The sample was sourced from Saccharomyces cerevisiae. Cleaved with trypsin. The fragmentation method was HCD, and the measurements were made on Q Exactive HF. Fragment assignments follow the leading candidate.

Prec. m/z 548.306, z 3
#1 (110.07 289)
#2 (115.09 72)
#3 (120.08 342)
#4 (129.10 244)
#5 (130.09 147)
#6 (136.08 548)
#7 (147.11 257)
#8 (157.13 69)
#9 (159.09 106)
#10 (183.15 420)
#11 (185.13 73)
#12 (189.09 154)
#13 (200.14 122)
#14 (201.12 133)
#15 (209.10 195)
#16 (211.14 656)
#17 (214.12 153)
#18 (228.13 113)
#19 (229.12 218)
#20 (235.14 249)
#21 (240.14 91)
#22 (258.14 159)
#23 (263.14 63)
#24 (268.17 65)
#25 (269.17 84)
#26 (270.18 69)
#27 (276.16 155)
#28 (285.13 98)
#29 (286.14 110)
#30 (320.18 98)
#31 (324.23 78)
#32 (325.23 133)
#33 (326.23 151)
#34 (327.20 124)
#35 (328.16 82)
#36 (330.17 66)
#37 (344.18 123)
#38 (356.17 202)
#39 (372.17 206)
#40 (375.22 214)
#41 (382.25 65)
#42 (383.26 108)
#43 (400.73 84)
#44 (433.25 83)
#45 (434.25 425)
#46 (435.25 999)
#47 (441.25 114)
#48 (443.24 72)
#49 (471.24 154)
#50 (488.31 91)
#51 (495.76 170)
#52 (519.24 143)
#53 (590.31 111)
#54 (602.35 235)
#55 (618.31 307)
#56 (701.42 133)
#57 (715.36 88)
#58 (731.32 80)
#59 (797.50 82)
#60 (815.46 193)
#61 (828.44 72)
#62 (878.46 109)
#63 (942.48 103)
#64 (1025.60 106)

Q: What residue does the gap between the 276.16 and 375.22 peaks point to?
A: A difference of 99.06 is observed; it matches valine (V), residue mass 99.07.

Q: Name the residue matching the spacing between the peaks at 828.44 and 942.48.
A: With a residue mass of 114.04, asparagine (N) matches the gap of 114.04.

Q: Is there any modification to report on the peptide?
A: The answer is no.

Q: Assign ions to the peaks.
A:
- immonium Y, 136.08
- immonium F, 120.08
- immonium H, 110.07
- y_1, 147.11
- a_2, 235.14
- y_1-H2O, 129.10
- y_5, 602.35
- y_3, 375.22
- int YAH, 372.17
- int AHF, 356.17
- y_7, 815.46
- y_2-H2O, 258.14
- y_2, 276.16
- b_4, 471.24
- y_1-NH3, 130.09
- int YAHF, 519.24
- y_6, 701.42
- int INV, 327.20
- int INVN, 441.25
- y_9, 1025.60
- b_8, 942.48
- y_4, 488.31
- b_6, 715.36
- int NVN, 328.16
- a_4, 443.24
- b_7, 828.44
- b_2, 263.14

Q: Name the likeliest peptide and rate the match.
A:
- VYAHFPINVNIVEK (0.99)